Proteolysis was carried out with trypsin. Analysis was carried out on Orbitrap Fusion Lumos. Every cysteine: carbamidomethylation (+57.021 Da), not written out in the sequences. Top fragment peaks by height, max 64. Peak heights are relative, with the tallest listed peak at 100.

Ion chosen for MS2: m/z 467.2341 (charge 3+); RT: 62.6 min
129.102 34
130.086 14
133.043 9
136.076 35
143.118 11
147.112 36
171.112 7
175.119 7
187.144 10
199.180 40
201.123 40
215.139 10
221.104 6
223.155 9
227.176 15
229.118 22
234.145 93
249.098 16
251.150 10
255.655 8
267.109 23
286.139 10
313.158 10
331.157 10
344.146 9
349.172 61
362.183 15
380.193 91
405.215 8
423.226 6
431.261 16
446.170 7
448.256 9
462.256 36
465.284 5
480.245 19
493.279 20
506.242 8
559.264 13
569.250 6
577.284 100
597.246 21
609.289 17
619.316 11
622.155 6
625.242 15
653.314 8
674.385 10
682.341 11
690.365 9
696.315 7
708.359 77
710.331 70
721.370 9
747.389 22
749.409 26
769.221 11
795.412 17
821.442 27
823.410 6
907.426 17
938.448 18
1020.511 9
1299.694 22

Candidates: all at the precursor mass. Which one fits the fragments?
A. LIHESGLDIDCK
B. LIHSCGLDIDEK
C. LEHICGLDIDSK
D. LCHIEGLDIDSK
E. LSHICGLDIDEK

Option: C; peptide: LEHICGLDIDSK. Matched b and y fragment ions: 4 for A, 2 for B, 15 for C, 11 for D and 2 for E.

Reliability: very strong
Assigned peaks: 129.102 -> y1-H2O+; 130.086 -> y1-NH3+; 133.043 -> imm. C(cam); 143.118 -> GL-CO internal; 147.112 -> y1+; 171.112 -> GL internal; 201.123 -> LD-CO internal; 215.139 -> a2+; 223.155 -> HI-CO internal; 229.118 -> LD internal; 234.145 -> y2+; 249.098 -> EH-H2O internal; 251.150 -> HI internal; 267.109 -> EH internal; 286.139 -> GLD internal; 331.157 -> y3-H2O+; 344.146 -> DID internal; 349.172 -> y3+; 362.183 -> b3-H2O+; 380.193 -> b3+; 446.170 -> CGLD internal; 462.256 -> y4+; 465.284 -> a4+; 493.279 -> b4+; 559.264 -> y5-H2O+; 577.284 -> y5+; 653.314 -> b5+; 690.365 -> y6+; 710.331 -> b6+; 747.389 -> y7+; 823.410 -> b7+; 907.426 -> y8+; 938.448 -> b8+; 1020.511 -> y9+
Likely also present: IIVEGFEK (2+, m/z 467.77): 227.176 -> b2+; 423.226 -> y3+; 480.245 -> y4+; 609.289 -> y5+; 708.359 -> y6+; 821.442 -> y7+